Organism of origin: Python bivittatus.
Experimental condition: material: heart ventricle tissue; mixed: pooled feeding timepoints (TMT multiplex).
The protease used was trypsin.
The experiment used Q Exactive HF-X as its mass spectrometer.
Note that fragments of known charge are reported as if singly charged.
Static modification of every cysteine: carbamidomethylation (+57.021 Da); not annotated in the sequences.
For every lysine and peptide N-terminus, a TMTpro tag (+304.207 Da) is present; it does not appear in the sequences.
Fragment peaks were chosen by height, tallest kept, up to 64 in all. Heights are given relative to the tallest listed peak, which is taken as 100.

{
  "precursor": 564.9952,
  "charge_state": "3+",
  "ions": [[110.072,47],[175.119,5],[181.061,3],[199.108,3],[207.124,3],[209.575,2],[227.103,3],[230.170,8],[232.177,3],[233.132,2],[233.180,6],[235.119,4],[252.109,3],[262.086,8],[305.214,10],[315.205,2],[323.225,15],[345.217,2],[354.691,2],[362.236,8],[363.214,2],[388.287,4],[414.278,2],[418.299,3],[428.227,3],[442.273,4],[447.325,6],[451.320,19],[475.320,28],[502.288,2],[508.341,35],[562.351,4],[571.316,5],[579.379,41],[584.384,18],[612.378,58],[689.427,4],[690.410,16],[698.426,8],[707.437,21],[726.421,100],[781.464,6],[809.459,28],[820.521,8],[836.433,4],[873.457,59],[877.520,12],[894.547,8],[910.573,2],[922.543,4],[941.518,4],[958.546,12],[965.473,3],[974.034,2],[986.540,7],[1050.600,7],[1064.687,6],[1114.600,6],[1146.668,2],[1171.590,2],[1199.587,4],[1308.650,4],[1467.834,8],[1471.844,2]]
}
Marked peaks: 451.320: y(1), 508.341: y(2), 579.379: y(3), 707.437: y(4), 820.521: y(5), 362.236: b(1), 475.320: b(2), 612.378: b(3), 726.421: b(4), 873.457: b(5), 986.540: b(6), 1114.600: b(7), 562.351: y(3)-NH3, 689.427: y(4)-H2O, 690.410: y(4)-NH3, 809.459: b(5)-CH4SO, 428.227: b(5)-H2O(2+), 922.543: b(6)-CH4SO, 1050.600: b(7)-CH4SO, 447.325: a(2), 584.384: a(3), 698.426: a(4), 958.546: a(6), 252.109: int. HN, 262.086: int. NM(+15.99), 110.072: immonium H, 305.214: whole tag
Best match: GLHNM(+15.99)IQAGK [near certain]
Mods: oxidation on M5; Elemental formula: C61[13C]14H127N17[15N]4O20S; Monoisotopic mass: 1691.9638 Da; Species: Python bivittatus